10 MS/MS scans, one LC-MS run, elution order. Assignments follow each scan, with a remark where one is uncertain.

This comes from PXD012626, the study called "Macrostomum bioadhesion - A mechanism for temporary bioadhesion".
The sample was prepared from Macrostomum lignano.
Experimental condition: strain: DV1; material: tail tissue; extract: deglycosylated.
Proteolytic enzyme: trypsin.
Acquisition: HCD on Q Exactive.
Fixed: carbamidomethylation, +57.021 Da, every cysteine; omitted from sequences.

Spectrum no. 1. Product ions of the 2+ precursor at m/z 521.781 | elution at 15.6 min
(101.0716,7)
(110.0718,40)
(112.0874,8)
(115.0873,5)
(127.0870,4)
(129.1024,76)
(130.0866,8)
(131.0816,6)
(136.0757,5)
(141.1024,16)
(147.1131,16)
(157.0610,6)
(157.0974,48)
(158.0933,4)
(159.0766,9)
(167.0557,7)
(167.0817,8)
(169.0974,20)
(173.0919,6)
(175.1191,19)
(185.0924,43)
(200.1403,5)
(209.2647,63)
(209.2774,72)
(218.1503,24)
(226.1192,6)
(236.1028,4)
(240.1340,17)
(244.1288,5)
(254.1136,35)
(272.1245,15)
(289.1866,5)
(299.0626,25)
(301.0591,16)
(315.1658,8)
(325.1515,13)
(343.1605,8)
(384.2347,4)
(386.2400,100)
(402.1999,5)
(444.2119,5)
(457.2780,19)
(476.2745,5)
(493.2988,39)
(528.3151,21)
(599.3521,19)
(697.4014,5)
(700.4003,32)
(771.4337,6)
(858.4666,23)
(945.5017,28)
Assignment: PSSATAAAPAAK
Estimated confidence: 99%
Modifications: none
Peak assignments:
y4	386.2400
y1-H2O	129.1024
a2	157.0974
b2	185.0924
b3-H2O	254.1136
y8	700.4003
y11	945.5017
y2	218.1503
y10	858.4666
y6	528.3151
internal AP	169.0974
y5	457.2780
y7	599.3521
internal AAP	240.1340
y1	147.1131
internal AP-CO	141.1024
b3	272.1245
b4-H2O	325.1515
internal SA	159.0766
a4	315.1658
b2-H2O	167.0817
y1-NH3	130.0866
b4	343.1605
internal SA-CO	131.0816
internal AT	173.0919
y9	771.4337
y3	289.1866
a3	244.1288
y2-H2O	200.1403
b5	444.2119

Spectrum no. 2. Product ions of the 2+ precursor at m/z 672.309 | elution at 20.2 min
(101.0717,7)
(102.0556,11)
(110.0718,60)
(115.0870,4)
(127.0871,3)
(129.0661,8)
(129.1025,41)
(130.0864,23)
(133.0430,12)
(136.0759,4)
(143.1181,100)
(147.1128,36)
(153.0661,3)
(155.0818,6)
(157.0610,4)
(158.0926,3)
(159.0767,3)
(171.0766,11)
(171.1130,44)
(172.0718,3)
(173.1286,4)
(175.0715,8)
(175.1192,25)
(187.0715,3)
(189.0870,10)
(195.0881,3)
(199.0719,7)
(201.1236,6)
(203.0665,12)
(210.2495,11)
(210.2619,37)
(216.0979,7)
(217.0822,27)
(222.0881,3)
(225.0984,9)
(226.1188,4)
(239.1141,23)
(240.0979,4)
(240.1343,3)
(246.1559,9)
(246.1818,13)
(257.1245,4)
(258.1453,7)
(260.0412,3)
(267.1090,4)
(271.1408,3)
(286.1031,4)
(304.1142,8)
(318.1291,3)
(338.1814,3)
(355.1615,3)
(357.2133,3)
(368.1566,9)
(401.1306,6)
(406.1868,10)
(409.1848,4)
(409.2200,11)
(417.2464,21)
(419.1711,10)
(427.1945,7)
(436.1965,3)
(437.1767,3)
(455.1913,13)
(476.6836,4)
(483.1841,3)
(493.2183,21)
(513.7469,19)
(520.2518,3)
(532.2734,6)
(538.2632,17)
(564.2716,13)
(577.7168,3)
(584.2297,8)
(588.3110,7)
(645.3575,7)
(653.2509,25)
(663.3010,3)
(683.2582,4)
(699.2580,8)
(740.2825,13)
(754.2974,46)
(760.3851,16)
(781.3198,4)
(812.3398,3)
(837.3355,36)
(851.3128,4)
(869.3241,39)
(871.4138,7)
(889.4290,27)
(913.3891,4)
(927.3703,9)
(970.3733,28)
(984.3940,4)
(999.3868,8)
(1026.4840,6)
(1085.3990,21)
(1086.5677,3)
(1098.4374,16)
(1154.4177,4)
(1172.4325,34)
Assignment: TDTHEDLDGNVK
Estimated confidence: 99%
Modifications: none
Peak assignments:
Imm-H	110.0718
y1-H2O	129.1025
y1	147.1128
b2	217.0822
y8	889.4290
y1-NH3	130.0864
y4	417.2464
y9^2	513.7469
y7	760.3851
b10	1098.4374
y10^2	564.2716
b4	455.1913
y2	246.1818
Imm-E	102.0556
a2	189.0870
b8	927.3703
internal THE	368.1566
b6	699.2580
b5	584.2297
b2-H2O	199.0719
y6	645.3575
y8-H2O	871.4138
a4	427.1945
y5	532.2734
y9	1026.4840
b9	984.3940
p-H2O^2	663.3010
b7	812.3398
b4-H2O	437.1767
b3	318.1291
internal DTHE	483.1841
internal GNV	271.1408

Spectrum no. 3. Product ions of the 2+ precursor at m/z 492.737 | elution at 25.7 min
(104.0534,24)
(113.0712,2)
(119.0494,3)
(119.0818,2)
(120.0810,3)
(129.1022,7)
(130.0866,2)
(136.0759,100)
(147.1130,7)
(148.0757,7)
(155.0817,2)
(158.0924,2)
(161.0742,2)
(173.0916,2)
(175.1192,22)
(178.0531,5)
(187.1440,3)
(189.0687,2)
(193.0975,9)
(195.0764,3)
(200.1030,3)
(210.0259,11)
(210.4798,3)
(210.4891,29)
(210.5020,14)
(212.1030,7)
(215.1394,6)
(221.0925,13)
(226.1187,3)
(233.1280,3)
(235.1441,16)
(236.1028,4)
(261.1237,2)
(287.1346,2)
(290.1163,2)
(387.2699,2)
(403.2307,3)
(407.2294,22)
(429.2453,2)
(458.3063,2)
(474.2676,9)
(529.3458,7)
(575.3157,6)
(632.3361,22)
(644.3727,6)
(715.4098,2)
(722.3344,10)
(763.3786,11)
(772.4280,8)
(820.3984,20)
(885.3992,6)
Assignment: YGMGTAVER via the M+1 peak
Estimated confidence: 99%
Modifications: none
Peak assignments:
Imm-Y	136.0759
Imm-M	104.0534
y6	632.3361
y1	175.1192
y8	820.3984
b2	221.0925
y7	763.3786
y4	474.2676
a2	193.0975
y5	575.3157
y3	403.2307
y2-NH3	287.1346
internal TA	173.0916
y1-NH3	158.0924
internal GM	189.0687
internal GM-CO	161.0742
internal MGT	290.1163
internal TA-H2O	155.0817

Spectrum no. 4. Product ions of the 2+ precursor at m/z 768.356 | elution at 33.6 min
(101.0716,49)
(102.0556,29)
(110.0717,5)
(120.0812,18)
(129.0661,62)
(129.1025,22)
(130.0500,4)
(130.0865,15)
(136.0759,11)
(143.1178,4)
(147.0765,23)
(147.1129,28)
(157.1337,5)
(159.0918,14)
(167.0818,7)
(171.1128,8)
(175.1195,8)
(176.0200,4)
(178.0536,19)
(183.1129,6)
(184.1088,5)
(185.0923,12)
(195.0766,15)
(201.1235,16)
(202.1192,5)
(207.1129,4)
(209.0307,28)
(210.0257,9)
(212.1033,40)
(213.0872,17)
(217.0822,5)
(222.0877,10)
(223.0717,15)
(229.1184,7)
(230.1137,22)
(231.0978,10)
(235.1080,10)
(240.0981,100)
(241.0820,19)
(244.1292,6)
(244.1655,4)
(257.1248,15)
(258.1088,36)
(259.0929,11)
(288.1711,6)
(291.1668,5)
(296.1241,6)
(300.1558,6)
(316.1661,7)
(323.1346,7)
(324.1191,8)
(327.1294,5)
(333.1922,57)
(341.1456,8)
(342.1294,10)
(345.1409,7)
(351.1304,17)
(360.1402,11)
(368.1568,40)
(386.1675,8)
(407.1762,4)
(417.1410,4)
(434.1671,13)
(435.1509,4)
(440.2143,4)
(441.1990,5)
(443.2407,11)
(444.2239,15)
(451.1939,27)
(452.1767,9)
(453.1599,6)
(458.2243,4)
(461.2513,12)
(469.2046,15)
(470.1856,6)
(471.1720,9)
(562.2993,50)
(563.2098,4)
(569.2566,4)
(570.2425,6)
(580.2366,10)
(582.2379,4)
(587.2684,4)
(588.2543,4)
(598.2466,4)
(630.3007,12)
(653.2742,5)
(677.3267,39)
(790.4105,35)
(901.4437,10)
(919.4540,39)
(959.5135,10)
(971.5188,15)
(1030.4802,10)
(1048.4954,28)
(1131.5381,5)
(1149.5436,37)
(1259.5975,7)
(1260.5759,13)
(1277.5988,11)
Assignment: EQQTEELDTQWK via the M+1 peak
Estimated confidence: 99%
Modifications: none | Protein's organism: Macrostomum lignano
Peak assignments:
b2-H2O	240.0981
y2	333.1922
y4	562.2993
Imm-Q	101.0716
b3-H2O	368.1568
y5	677.3267
y7	919.4540
y9	1149.5436
b2	258.1088
y6	790.4105
a1	102.0556
y1	147.1129
y8	1048.4954
a2	230.1137
y1-H2O	129.1025
b2-NH3	241.0820
internal TE-H2O	213.0872
internal LD-CO	201.1235
b4-H2O	469.2046
internal QQ	257.1248
y1-NH3	130.0865
y3-NH3	444.2239
Imm-W	159.0918
y10-NH3	1260.5759
y3	461.2513
y10-H2O^2	630.3007
internal TEE	360.1402
y3-H2O	443.2407
y10	1277.5988
internal EE	259.0929
y8-H2O	1030.4802
y7-H2O	901.4437
internal TEE-H2O	342.1294
internal TE	231.0978
b3	386.1675
internal LD	229.1184
y2-NH3	316.1661
internal DTQ	345.1409
y10-H2O	1259.5975
b4-NH3	470.1856
internal DTQ-H2O	327.1294
y9-H2O	1131.5381
internal DT	217.0822
internal LDTQ	458.2243
b5-H2O	598.2466

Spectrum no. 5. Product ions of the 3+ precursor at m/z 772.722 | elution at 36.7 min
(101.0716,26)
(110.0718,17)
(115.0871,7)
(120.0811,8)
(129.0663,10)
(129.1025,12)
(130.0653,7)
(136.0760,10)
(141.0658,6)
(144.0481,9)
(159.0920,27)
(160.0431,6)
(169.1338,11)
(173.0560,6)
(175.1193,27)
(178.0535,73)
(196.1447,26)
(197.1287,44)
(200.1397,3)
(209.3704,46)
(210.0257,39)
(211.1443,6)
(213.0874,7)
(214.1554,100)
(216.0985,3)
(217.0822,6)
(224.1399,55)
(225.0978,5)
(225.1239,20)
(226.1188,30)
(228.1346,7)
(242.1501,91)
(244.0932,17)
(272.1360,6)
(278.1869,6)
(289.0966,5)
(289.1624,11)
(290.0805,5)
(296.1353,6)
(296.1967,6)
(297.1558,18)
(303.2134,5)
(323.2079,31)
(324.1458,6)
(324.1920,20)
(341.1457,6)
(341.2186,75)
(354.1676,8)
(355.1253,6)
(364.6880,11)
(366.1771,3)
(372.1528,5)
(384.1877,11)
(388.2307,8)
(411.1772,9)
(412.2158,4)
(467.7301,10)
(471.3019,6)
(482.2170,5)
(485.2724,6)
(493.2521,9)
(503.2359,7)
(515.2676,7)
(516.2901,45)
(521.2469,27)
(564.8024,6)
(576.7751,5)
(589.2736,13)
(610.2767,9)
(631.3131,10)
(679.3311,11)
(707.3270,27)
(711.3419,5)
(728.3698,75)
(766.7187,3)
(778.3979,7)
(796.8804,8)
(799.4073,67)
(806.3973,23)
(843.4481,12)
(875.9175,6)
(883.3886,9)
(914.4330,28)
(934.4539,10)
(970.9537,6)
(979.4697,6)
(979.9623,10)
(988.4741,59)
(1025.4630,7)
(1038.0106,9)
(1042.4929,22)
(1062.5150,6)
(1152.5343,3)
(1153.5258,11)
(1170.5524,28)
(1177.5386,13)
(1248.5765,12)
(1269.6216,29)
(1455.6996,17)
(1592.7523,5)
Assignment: QLVPQASHWVQQDAPDQVNR
Estimated confidence: 99%
Modifications: none
Peak assignments:
a2	214.1554
b2	242.1501
y6	728.3698
b3	341.2186
y7	799.4073
y17^2	988.4741
b2-H2O	224.1399
y4	516.2901
internal VP	197.1287
b3-H2O	323.2079
internal PQ	226.1188
y11	1269.6216
y8	914.4330
y10	1170.5524
Imm-W	159.0920
internal PQASHW	707.3270
internal PQASH	521.2469
y1	175.1193
a1	101.0716
y9	1042.4929
b3-NH3	324.1920
b2-NH3	225.1239
internal PQA	297.1558
y12	1455.6996
Imm-H	110.0718
internal QD	244.0932
b8-H2O	843.4481
internal VP-CO	169.1338
y6^2	364.6880
y10-NH3	1153.5258
y2	289.1624
internal PQAS	384.1877
y17-NH3^2	979.9623
y5	631.3131
y18^2	1038.0106
internal SHW	411.1772
y13^2	796.8804
y3	388.2307
internal PD	213.0874
y9-NH3	1025.4630
internal VQ	228.1346
b9-H2O^2	515.2676
internal PDQ	341.1457
internal HW	324.1458
b10-H2O^2	564.8024
b19-H2O^2	1062.5150
internal ASH	296.1353
y17-H2O^2	979.4697
y15^2	875.9175
y2-NH3	272.1360
internal QQD	372.1528
internal ASHW	482.2170
y13	1592.7523
y6-NH3	711.3419
y10-H2O^2	576.7751
internal SH	225.0978
internal VQ-CO	200.1397
p-H2O^3	766.7187
y10-H2O	1152.5343
internal QD-CO	216.0985

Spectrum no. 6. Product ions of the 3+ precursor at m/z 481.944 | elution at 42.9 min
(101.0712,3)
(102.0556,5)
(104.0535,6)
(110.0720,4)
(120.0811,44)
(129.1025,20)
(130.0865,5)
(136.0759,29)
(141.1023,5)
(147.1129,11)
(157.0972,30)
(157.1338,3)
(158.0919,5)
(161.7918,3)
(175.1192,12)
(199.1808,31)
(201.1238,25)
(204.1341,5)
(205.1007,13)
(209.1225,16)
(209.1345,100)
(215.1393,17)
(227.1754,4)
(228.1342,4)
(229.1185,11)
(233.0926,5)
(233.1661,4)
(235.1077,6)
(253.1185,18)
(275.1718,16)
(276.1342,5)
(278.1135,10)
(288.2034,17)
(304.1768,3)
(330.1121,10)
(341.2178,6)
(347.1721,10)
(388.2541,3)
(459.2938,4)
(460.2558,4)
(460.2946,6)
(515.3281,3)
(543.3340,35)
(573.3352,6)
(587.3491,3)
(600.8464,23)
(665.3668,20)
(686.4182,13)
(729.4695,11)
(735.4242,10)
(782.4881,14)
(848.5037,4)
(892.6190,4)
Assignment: LEDFRPGLGIGIR via the M+1 peak
Estimated confidence: 99%
Modifications: none
Peak assignments:
Imm-F	120.0811
y10^2	543.3340
y11^2	600.8464
y12^2	665.3668
y2	288.2034
a2	215.1393
y8	782.4881
y1	175.1192
internal GLGI	341.2178
Imm-E	102.0556
y1-NH3	158.0919
internal GLG	228.1342
y5	515.3281

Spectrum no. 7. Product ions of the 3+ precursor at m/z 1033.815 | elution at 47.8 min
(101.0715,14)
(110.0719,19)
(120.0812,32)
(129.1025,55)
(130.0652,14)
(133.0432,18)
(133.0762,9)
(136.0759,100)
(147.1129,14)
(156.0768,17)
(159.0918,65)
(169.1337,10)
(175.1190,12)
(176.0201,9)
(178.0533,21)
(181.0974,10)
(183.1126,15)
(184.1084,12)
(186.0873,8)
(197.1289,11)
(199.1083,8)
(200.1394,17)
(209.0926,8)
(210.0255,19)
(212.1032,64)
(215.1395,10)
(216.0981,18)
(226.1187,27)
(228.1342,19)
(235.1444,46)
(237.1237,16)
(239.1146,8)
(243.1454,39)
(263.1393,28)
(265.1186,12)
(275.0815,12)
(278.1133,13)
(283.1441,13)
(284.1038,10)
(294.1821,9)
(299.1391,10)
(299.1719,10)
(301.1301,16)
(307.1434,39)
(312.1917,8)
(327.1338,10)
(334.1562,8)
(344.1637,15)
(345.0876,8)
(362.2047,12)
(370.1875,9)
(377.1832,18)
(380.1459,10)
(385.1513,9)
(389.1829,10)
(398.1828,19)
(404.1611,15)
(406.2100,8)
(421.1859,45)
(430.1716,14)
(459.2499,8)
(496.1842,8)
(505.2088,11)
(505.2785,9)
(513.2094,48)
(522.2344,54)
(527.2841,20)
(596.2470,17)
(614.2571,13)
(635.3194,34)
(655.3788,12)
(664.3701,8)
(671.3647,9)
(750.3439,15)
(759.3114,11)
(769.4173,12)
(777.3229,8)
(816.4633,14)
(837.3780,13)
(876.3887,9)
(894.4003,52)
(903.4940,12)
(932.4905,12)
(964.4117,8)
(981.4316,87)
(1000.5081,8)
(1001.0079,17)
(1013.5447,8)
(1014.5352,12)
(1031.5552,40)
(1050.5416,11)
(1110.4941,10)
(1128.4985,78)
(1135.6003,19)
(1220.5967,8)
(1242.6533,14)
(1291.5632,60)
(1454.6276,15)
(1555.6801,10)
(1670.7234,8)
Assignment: VYNKPTLSQPNWDTYYFSGSN[+0.9840]LTNCK via the M+1 peak
Estimated confidence: 90%
Modifications: deamidation on N21
Peak assignments:
Imm-Y	136.0759
y9	981.4316
y10	1128.4985
Imm-W	159.0918
internal PN	212.1032
y11	1291.5632
y1-H2O	129.1025
y4	522.2344
y8	894.4003
internal PNWD	513.2094
a2	235.1444
y3	421.1859
b9	1031.5552
y2	307.1434
internal NK	243.1454
y5	635.3194
Imm-F	120.0812
b2	263.1393
internal QP	226.1187
internal PTLSQ	527.2841
internal PNW	398.1828
b3	377.1832
Imm-C(cam)	133.0432
internal SQ	216.0981
internal NW	301.1301
internal TY-CO	237.1237
y6	750.3439
y12	1454.6276
y3-NH3	404.1611
y1	147.1129
b7	816.4633
Imm-Q	101.0715
b11	1242.6533
internal PNWDT	614.2571
internal YN	278.1133
y7	837.3780
b9-NH3	1014.5352
internal NC	275.0815
internal PN-CO	184.1084
internal TY	265.1186
b8	903.4940
internal TL-H2O	197.1289
y4-NH3	505.2088
internal PT-H2O	181.0974
internal YY	327.1338
y10-H2O	1110.4941
internal YY-CO	299.1391
y13	1555.6801
internal DTY	380.1459
internal TL	215.1395
internal PTL-H2O	294.1821
b4	505.2785
y8-H2O	876.3887
b9-H2O	1013.5447
internal PTL	312.1917
internal YNK	406.2100
internal PT	199.1083
internal PNWDTY	777.3229
y9-NH3	964.4117

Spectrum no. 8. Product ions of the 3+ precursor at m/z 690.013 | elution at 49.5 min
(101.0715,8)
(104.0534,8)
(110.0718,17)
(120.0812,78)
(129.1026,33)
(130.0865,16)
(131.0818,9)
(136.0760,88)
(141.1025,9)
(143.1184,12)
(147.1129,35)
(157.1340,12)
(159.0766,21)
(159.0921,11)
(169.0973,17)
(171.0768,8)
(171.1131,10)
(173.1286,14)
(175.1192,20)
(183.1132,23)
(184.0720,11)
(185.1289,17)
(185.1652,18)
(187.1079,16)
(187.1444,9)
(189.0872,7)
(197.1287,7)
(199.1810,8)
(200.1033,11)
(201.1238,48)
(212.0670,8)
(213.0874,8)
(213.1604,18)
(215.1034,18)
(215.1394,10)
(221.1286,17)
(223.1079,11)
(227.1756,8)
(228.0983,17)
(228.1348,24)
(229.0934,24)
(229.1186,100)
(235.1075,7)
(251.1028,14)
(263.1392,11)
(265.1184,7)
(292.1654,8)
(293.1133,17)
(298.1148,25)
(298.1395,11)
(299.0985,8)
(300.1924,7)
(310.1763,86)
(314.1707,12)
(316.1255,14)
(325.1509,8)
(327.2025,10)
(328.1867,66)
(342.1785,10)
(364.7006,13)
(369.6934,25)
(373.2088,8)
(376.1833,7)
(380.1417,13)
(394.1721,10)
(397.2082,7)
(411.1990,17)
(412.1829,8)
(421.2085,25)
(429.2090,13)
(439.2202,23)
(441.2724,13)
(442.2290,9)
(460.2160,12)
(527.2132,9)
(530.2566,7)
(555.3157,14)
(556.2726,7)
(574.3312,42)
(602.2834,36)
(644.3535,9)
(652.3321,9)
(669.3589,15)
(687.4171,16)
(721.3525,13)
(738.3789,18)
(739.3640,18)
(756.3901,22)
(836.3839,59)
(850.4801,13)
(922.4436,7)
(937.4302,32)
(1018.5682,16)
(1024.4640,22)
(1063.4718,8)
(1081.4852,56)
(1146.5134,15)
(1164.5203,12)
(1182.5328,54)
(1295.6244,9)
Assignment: LAEMPAESGYPAYLGASLAR via the M+1 peak
Estimated confidence: 90%
Modifications: none
Peak assignments:
Imm-Y	136.0760
y6	574.3312
y1	175.1192
b2	185.1289
y10	1018.5682
y7	687.4171
b11	1146.5134
y8	850.4801
a2	157.1340
b3	314.1707
Imm-M	104.0534

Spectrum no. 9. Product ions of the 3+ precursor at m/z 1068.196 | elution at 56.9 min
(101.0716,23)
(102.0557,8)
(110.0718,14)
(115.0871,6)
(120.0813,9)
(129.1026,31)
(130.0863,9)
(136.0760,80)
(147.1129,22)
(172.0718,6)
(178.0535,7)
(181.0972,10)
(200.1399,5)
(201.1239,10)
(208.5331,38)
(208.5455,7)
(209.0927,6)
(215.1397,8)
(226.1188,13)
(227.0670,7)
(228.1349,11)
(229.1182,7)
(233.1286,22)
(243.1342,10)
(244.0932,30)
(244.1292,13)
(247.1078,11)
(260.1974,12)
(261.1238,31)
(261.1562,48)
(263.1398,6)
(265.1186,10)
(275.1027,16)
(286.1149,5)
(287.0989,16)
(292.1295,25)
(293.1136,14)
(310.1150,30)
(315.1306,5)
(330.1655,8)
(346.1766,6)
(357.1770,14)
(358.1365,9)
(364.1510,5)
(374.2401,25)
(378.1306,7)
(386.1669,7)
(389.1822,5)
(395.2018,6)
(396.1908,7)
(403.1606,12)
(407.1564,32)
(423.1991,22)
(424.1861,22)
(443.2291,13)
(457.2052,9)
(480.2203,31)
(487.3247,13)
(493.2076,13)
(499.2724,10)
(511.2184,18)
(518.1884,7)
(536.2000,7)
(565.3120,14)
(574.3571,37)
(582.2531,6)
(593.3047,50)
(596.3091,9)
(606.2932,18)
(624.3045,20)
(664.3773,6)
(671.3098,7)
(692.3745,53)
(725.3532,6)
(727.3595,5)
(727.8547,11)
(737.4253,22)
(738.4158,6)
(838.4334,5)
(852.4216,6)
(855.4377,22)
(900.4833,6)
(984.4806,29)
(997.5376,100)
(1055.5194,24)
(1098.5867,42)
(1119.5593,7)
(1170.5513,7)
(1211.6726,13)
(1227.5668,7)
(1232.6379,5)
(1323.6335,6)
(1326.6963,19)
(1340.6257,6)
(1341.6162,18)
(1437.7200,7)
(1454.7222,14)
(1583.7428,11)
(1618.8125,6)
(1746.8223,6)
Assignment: AAQDAVDKIDEVQ[+0.9840]TEIDKLNESASEEILK
Estimated confidence: 55%
Could also be: AAQDAVDKIDEVQTEIDKLNESASEEILK via the M+1 peak [20%]; something unlisted [25%]
Peak assignments for the leading candidate:
y1-H2O	129.1026
Imm-Q	101.0716
y1	147.1129
y2	260.1974
y1-NH3	130.0863
b5	457.2052
Imm-E	102.0557
b4	386.1669
y10	1119.5593
a2	115.0871
y11	1232.6379

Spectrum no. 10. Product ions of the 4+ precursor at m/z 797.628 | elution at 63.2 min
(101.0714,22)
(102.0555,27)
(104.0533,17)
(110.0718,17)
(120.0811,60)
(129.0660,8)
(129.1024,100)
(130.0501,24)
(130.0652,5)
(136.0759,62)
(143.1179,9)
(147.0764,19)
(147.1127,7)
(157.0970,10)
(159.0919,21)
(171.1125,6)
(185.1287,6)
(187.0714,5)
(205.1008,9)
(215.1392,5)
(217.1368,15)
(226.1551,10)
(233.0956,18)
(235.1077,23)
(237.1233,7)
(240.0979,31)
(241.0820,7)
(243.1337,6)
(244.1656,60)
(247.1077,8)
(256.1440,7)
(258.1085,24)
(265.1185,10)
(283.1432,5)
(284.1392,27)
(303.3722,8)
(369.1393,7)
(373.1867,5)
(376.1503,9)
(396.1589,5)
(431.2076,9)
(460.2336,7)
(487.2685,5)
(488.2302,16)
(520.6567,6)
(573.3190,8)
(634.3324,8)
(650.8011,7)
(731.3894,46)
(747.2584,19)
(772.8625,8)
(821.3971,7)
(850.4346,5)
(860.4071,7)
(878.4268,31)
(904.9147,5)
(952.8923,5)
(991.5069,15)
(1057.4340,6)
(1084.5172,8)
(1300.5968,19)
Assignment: DFKPWFGIEQEYTMLDTDTHPFGWPK via the M+2 peak
Estimated confidence: 90%
Modifications: none
Peak assignments:
y1-H2O	129.1024
Imm-Y	136.0759
y2	244.1656
Imm-F	120.0811
y6	731.3894
b7	878.4268
internal EQ-H2O	240.0979
Imm-E	102.0555
internal PW	284.1392
internal EQ	258.1085
a2	235.1077
Imm-Q	101.0714
Imm-W	159.0919
y11	1300.5968
internal TM	233.0956
Imm-M	104.0533
Imm-H	110.0718
internal PWFG	488.2302
b8	991.5069
internal YT	265.1185
y2-H2O	226.1551
internal TM-CO	205.1008
internal GI-CO	143.1179
b7-NH3^2	431.2076
internal YT-H2O	247.1077
y5	634.3324
y13^2	772.8625
y9	1084.5172
internal PW-CO	256.1440
y1	147.1127
internal YT-CO	237.1233
b6	821.3971
b7-H2O	860.4071
y11^2	650.8011
internal GI	171.1125
internal IE	243.1337
internal IE-CO	215.1392
y4	487.2685
y15^2	904.9147
b3-H2O	373.1867
internal YTM	396.1589